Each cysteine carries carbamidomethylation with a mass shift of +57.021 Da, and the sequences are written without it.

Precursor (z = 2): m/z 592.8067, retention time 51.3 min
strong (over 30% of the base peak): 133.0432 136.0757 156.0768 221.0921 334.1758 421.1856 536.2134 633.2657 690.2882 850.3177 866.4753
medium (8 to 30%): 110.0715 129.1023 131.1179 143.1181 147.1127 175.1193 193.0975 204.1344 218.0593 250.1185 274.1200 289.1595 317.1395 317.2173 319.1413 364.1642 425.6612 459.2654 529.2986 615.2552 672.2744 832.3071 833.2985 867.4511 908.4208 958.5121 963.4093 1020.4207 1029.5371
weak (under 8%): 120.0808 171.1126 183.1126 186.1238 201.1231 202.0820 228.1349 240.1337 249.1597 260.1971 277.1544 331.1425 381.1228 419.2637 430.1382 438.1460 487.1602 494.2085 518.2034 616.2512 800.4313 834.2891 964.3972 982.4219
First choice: no reliable match
Observed mass: 1183.599 Da

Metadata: Digestion protease: trypsin. Spectra were acquired by HCD fragmentation.